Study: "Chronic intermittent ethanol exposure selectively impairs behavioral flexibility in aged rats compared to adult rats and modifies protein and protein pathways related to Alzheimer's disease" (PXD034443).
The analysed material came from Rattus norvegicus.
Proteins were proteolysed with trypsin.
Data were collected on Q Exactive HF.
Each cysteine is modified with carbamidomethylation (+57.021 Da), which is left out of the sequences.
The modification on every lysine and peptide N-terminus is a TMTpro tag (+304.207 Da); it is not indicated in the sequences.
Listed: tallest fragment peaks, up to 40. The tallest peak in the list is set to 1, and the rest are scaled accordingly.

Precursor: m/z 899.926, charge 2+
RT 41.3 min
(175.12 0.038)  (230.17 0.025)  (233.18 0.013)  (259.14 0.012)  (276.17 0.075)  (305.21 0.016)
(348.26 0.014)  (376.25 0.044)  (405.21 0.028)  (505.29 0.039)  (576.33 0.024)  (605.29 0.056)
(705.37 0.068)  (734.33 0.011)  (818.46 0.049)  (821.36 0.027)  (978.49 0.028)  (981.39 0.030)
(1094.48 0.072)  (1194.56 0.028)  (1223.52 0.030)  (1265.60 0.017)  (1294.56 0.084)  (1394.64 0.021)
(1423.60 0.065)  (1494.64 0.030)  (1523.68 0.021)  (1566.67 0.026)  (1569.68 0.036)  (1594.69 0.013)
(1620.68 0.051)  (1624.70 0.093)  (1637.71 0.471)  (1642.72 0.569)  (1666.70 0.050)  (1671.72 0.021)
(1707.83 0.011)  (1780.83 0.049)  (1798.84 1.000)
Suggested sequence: AEAELCSEAEETR
Reliability: 99%
PTMs: only the fixed ones
Matched intensity: 57%
Backbone bonds with an ion: 12 of 12
Taxon: Rattus norvegicus
Residues the ladder does not order: none
Interpreted peaks: 175.12 y1, 276.17 y2, 405.21 y3, 605.29 y5, 734.33 y6, 821.36 y7, 981.39 y8, 1094.48 y9, 1223.52 y10, 1294.56 y11, 1423.60 y12, 376.25 b1, 505.29 b2, 576.33 b3, 705.37 b4, 818.46 b5, 978.49 b6, 1194.56 b8, 1265.60 b9, 1394.64 b10, 1523.68 b11, 259.14 y2-NH3, 348.26 a1, 1798.84 p, 305.21 cleaved tag